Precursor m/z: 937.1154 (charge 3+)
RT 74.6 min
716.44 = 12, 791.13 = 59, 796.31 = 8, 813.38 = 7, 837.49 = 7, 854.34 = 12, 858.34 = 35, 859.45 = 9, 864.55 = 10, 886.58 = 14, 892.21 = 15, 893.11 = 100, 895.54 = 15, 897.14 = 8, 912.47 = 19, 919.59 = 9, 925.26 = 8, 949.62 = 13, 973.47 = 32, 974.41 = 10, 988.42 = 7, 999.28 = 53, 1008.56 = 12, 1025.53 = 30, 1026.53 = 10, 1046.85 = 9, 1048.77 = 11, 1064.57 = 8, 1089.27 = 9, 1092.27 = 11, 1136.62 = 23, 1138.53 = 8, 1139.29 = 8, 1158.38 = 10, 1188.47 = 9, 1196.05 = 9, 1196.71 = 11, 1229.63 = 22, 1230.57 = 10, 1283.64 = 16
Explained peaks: 858.34 [y7]; 973.47 [y8]; 1136.62 [y9]; 1283.64 [y10]; 791.13 [y13^2]; 864.55 [y14^2]; 893.11 [y15^2]; 949.62 [y16^2]; 999.28 [y17^2]; 1048.77 [y18^2]; 1092.27 [y19^2]; 813.38 [b8]; 912.47 [b9]; 1025.53 [b10]; 1229.63 [b12]; 837.49 [b16^2]; 1196.05 [b22^2]; 1008.56 [b10-NH3]; 1064.57 [b11-H2O]; 859.45 [y7 M+1]; 974.41 [y8 M+1]; 1026.53 [b10 M+1]; 1230.57 [b12 M+1]
Match: NIGNDISVVIGM[+15.9949]PSLFYDPENVDER
Estimated confidence: 0.90
PTMs: oxidation on M12; Theoretical neutral mass: 2808.3276 Da; Precursor mass error: -1.2 ppm; Intensity explained: 75%; Bond coverage: 12 of 24; Neutral mass: 2808.324 Da; Stretches of unproven order: N1-I6, P13-L15, P19-V22, D23-R25

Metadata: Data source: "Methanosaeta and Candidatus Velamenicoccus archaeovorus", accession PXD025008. Conditions of this sample: run type: fraction series; organism: Methanosaeta and Candidatus Velamenicoccus archaeovorus (enrichment culture); material: cells; medium: methanogenic medium with limonene as carbon source; fraction: gel slice 10. The peptides come from proteins digested with trypsin. Instrument and fragmentation method: LTQ Orbitrap Velos, CID. Fragment masses are of low resolution, good to about 0.5 m/z.